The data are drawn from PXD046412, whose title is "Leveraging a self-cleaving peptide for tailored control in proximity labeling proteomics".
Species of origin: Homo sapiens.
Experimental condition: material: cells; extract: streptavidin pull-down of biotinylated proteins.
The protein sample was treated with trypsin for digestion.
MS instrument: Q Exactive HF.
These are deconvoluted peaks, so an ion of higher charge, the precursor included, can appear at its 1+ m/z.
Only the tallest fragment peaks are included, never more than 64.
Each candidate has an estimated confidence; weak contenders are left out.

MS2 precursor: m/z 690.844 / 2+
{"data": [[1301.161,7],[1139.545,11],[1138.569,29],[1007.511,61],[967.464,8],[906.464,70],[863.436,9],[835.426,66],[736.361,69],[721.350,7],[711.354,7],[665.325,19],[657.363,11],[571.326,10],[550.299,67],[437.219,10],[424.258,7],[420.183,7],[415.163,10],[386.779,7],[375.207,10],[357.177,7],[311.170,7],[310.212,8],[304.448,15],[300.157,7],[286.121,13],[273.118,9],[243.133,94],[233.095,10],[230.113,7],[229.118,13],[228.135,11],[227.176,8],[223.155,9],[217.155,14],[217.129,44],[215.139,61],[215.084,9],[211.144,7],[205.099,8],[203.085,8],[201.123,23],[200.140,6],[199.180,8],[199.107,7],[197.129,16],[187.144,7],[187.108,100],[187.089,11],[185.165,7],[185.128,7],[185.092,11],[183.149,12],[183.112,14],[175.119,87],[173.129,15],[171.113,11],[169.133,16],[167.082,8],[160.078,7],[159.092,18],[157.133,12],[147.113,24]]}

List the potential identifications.
LEMTAVADIFDR (confident)

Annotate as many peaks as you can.
175.119 is y1 +R | 437.219 is y3 +FD | 550.299 is y4 +I | 665.325 is y5 +D | 736.361 is y6 +A | 835.426 is y7 +V | 906.464 is y8 +A | 1007.511 is y9 +T | 1138.569 is y10 +M | 243.133 is b2 +LE | 273.118 is y2-NH3 | 420.183 is y3-NH3 | 215.139 is a2 | 171.113 is internal AV | 201.123 is internal DI-CO | 205.099 is internal MT-CO | 215.084 is internal MT-H2O | 229.118 is internal DI | 233.095 is internal MT | 300.157 is internal ADI | 357.177 is internal AVAD